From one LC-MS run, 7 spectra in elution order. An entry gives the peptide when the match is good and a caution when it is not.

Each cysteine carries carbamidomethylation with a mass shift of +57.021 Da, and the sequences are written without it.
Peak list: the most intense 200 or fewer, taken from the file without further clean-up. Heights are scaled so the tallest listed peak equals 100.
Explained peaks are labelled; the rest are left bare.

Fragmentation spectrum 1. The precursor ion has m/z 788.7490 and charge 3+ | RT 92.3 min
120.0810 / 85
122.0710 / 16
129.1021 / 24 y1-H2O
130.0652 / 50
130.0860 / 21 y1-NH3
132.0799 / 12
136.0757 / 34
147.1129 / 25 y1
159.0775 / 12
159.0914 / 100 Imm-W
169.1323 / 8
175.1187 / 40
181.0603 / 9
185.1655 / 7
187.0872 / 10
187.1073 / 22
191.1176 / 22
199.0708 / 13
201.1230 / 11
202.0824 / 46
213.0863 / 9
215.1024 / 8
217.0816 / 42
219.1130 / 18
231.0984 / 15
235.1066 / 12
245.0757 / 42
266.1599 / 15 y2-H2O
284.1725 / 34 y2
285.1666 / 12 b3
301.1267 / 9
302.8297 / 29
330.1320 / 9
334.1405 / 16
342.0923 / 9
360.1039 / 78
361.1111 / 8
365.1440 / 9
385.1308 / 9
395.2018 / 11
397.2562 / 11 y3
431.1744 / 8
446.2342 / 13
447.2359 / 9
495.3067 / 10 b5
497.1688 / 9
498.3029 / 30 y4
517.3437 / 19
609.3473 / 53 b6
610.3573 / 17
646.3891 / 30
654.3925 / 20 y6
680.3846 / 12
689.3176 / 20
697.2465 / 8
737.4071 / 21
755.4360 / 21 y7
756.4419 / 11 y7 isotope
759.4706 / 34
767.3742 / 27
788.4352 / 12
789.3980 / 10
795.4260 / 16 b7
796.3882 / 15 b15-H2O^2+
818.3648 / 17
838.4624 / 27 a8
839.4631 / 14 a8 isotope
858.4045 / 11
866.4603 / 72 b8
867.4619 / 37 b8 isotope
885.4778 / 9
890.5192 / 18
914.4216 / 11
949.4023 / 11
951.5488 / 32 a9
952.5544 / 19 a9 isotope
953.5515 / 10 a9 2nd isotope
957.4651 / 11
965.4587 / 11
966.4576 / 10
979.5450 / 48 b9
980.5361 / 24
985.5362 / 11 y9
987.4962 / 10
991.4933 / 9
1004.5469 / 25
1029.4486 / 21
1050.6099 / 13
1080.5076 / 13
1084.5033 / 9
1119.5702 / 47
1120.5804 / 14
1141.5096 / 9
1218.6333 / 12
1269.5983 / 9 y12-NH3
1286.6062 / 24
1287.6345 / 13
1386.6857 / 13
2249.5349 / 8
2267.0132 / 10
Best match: GRAPINWAIVN(deam)GETETGVTLHK
Confidence: probable, 90%

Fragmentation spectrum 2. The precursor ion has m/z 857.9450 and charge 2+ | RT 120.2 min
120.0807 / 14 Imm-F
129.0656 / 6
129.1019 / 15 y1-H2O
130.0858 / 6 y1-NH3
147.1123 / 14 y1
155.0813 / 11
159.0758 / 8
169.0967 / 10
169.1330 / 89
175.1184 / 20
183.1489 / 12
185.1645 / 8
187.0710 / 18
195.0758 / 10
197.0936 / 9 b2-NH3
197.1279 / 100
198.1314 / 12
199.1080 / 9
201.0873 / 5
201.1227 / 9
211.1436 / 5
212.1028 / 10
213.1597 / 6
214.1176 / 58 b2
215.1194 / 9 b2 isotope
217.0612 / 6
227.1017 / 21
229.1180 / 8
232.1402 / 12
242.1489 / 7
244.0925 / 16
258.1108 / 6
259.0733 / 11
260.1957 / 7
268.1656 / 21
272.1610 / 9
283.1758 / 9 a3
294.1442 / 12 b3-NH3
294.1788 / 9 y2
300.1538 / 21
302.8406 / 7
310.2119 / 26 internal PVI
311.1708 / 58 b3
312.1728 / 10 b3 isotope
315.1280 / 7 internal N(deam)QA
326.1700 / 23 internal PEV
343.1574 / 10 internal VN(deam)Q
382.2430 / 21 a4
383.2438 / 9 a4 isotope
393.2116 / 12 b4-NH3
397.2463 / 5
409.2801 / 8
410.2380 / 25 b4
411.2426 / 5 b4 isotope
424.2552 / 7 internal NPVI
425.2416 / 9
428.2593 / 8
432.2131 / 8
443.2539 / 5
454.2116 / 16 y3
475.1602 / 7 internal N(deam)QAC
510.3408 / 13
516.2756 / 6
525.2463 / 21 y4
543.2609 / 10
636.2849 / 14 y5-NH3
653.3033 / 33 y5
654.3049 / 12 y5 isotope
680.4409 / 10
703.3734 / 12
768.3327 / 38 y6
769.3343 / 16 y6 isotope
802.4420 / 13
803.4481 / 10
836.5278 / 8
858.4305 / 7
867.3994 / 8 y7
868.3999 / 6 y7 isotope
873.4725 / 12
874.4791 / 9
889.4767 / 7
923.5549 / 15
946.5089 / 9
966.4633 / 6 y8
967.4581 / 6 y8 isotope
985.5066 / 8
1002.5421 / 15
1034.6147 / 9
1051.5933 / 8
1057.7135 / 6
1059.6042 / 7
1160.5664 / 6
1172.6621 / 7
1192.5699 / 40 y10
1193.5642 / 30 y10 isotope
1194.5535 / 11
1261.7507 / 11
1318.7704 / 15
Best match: VNPVIPEVVN(deam)QACFK
Confidence: confident, 99%

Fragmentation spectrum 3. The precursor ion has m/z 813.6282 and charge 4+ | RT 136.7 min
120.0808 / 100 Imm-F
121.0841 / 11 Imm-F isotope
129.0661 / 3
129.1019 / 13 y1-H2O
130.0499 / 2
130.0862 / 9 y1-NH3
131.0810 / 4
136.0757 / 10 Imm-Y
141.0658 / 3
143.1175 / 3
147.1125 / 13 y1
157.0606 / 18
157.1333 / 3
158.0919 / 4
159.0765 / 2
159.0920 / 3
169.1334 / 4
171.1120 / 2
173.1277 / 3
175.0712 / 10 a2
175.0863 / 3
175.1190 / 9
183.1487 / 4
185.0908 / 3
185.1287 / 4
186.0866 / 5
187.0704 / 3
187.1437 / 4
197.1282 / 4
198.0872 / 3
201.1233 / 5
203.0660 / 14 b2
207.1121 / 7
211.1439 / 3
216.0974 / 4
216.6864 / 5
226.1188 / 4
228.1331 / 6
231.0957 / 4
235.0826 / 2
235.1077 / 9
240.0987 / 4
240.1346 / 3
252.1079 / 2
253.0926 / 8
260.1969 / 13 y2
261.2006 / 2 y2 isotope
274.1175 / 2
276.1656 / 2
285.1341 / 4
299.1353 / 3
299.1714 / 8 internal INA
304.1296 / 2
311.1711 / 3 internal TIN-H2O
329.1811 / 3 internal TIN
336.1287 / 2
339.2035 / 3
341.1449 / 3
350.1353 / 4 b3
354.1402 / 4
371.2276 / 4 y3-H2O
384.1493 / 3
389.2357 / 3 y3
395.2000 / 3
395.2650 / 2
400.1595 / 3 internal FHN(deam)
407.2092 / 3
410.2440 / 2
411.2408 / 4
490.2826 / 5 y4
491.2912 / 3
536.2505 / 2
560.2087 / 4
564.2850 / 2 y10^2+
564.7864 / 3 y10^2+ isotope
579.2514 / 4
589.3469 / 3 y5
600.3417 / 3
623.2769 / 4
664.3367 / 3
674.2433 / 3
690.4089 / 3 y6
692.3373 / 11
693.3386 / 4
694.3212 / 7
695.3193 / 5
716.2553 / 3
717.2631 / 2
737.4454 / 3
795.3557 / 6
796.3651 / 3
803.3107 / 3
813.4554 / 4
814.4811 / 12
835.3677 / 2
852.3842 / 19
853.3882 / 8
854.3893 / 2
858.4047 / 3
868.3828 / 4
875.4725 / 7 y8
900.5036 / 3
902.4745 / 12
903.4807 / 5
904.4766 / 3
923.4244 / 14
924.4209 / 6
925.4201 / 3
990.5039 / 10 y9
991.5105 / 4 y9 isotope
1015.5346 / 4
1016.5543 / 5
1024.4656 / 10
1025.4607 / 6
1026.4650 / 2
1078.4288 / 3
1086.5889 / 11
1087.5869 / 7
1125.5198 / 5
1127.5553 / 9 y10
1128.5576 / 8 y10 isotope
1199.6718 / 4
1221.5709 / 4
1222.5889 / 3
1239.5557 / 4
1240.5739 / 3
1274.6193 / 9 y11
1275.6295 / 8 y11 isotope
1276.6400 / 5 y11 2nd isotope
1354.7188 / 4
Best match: SDFSGYDHNEQQGTINAIFHN(deam)GQTVTELK
Confidence: probable, 90%

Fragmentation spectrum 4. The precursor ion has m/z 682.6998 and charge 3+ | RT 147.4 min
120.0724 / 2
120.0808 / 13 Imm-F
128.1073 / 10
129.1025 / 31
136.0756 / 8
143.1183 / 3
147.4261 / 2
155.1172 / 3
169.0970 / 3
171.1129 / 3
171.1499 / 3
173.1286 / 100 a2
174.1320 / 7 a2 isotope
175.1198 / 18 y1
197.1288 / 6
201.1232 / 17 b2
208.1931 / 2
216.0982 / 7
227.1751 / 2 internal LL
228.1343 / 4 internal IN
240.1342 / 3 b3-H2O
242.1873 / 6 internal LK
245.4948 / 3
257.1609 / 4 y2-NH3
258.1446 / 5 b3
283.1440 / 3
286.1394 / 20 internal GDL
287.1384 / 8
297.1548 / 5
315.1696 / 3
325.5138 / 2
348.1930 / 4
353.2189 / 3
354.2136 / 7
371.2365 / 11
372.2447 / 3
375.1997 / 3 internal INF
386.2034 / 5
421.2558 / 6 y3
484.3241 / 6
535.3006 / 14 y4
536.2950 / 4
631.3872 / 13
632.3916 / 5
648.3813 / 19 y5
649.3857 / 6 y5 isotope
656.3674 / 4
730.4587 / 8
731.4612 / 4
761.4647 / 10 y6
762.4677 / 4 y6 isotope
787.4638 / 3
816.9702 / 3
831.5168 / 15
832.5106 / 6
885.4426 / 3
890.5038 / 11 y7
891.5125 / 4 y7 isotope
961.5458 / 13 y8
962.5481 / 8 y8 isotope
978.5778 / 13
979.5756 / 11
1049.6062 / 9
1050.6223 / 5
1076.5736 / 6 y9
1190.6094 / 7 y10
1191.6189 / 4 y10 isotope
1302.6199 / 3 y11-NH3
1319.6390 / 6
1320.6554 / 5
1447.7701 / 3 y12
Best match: TVGDLLKENN(deam)AEIINFVR
Confidence: probable, 95%

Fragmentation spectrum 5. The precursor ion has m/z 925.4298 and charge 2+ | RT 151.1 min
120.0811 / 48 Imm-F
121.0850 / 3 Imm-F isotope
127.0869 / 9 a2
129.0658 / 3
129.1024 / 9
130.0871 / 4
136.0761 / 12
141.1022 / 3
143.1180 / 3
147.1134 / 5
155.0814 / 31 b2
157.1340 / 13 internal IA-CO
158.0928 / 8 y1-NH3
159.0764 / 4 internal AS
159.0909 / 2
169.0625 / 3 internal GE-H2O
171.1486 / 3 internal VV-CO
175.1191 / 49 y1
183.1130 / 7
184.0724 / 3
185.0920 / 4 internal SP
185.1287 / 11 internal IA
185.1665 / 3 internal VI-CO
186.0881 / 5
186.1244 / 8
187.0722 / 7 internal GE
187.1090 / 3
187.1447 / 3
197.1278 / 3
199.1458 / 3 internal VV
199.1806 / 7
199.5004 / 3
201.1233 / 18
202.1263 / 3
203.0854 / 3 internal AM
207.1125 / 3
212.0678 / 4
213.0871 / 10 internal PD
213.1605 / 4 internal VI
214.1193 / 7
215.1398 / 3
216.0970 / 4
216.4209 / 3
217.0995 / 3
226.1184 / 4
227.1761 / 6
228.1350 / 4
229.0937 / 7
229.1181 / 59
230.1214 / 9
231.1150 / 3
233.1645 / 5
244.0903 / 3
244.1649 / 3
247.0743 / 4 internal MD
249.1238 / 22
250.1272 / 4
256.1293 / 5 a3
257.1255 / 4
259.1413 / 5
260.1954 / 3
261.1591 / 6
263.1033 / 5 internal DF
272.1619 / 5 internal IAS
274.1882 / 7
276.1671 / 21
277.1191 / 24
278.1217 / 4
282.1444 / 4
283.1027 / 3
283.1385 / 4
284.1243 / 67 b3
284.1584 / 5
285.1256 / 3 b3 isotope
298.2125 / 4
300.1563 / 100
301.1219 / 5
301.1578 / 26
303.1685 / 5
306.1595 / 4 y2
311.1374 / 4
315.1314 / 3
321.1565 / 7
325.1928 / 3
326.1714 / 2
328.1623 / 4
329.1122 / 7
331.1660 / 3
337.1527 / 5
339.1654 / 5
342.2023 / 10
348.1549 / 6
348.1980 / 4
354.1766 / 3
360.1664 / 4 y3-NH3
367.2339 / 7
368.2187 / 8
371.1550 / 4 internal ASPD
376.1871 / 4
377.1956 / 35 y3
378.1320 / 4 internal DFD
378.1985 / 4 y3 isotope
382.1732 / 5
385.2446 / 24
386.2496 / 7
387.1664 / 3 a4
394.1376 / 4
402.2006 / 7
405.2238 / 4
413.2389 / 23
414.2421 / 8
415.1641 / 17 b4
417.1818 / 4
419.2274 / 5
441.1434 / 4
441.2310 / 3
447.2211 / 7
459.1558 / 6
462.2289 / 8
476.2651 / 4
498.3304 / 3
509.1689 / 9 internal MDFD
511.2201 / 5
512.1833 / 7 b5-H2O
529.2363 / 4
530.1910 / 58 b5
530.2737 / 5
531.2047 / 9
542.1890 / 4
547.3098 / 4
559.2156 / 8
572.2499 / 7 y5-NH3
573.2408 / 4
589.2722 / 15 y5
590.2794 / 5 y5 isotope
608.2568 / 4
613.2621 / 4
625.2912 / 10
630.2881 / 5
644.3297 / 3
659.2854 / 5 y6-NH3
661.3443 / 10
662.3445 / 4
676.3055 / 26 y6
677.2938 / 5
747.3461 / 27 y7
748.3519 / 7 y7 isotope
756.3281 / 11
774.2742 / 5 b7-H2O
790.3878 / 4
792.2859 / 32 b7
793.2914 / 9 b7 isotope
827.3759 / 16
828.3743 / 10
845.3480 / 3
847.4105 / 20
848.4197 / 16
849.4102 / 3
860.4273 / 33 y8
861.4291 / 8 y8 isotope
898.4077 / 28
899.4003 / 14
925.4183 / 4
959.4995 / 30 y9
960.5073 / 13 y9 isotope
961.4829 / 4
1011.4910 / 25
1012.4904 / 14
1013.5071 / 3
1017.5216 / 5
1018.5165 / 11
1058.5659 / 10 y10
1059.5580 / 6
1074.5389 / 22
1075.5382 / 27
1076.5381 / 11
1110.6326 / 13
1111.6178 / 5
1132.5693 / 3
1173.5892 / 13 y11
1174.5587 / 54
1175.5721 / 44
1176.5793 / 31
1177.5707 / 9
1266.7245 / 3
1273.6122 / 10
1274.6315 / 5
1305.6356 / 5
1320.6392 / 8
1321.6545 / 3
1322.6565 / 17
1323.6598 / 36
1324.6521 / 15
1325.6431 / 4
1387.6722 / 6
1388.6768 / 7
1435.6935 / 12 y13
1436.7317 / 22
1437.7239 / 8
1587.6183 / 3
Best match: (+26)-AGEMDFDVVIASPDAMR
Confidence: probable, 90%

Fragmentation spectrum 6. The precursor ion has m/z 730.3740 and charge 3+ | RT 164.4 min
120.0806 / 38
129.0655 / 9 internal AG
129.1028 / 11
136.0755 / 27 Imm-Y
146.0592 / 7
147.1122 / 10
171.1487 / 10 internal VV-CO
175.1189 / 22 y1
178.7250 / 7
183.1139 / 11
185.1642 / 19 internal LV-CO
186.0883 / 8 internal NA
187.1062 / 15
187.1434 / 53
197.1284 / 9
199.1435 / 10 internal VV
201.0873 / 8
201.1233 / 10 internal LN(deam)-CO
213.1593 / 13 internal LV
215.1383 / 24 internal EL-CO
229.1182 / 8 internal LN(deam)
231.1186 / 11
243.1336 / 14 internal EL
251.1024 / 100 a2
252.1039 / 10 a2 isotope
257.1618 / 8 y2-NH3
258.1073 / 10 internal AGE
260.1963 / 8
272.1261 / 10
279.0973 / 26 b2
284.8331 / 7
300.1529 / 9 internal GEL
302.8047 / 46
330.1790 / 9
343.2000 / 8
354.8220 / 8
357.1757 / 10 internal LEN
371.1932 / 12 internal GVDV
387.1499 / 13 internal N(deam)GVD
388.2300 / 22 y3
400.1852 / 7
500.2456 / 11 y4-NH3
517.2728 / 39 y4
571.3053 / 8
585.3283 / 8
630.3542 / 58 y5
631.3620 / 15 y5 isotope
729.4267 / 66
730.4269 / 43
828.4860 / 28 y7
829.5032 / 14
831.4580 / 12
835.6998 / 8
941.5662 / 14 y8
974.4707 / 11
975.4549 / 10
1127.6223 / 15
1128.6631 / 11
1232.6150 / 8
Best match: DYLN(deam)GVDVNAGELVVLENVR
Confidence: likely, 75%
Alternatives: DYLNGVDVN(deam)AGELVVLENVR (unlikely, 10%)

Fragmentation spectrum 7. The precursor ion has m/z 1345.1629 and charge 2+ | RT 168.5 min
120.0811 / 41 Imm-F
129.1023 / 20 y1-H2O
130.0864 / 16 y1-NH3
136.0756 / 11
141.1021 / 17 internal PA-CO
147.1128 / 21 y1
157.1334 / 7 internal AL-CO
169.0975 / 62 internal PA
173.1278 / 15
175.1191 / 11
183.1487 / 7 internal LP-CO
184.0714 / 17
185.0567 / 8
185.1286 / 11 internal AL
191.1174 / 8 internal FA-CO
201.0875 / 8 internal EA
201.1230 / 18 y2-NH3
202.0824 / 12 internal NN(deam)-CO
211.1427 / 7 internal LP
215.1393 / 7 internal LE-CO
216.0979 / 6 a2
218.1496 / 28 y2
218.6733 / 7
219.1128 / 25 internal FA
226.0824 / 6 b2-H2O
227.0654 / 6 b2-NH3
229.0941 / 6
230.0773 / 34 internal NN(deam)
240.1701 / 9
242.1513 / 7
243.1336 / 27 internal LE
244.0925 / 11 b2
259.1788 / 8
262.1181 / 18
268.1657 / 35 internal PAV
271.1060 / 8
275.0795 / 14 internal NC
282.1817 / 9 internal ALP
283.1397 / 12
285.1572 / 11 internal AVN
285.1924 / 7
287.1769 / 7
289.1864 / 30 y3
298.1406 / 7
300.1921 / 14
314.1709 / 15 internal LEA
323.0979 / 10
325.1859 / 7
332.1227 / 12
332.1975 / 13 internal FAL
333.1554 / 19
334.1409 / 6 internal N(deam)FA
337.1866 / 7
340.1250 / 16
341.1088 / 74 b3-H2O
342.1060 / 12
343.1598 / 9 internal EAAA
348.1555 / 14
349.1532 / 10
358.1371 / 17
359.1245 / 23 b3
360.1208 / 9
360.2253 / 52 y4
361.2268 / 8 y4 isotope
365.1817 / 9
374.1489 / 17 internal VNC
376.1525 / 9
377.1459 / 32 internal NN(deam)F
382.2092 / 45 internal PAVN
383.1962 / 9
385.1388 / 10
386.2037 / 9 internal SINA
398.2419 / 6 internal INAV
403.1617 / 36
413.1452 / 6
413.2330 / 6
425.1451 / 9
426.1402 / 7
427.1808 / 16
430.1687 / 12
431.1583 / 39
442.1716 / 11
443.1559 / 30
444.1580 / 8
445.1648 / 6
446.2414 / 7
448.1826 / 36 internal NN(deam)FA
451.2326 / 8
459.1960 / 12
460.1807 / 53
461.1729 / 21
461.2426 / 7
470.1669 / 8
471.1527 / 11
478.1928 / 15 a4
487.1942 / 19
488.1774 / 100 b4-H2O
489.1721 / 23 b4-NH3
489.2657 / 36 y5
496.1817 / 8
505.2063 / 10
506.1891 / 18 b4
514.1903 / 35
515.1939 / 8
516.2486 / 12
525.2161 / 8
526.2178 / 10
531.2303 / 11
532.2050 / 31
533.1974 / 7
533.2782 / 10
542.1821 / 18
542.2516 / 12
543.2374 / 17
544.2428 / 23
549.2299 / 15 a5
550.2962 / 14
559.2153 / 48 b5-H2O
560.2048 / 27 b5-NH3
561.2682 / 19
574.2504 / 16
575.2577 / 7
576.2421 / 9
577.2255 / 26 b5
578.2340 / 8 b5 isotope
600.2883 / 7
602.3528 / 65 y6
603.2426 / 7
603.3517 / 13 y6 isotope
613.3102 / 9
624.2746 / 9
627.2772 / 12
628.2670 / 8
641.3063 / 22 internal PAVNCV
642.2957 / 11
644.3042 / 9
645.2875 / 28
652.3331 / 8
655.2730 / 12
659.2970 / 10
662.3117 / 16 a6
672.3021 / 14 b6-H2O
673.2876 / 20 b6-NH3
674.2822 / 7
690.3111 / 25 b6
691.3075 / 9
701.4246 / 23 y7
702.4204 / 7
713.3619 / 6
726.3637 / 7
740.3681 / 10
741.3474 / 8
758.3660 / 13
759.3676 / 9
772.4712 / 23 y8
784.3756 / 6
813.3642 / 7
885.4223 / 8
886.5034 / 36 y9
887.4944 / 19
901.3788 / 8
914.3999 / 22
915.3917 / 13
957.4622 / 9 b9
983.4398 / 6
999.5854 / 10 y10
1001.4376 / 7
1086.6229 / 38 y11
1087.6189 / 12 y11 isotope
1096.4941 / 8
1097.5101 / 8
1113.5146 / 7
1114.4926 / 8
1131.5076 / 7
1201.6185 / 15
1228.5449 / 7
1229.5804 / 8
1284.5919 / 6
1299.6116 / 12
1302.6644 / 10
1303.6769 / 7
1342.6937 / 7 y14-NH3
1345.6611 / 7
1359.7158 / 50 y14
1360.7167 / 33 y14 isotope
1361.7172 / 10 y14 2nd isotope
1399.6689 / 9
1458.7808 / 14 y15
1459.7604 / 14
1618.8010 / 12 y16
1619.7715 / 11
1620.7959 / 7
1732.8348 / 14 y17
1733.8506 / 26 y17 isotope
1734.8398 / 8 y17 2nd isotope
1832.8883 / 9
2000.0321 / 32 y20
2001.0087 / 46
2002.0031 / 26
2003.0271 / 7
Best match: ENN(deam)FALPAVNCVGTDSINAVLEAAAK
Confidence: possible, 55%
Alternatives: EN(deam)NFALPAVNCVGTDSINAVLEAAAK (unlikely, 15%)
Positional isomers that this scan does not fully resolve.

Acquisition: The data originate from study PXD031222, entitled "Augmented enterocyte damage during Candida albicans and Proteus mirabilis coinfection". Species in the dataset: Candida albicans and Proteus mirabilis HI4320. Sample details: strain: HI4320; medium: KBM cell culture medium; treatment: none (unconditioned medium); time: 5 h. Digestion: trypsin. Spectra were acquired on Q Exactive HF.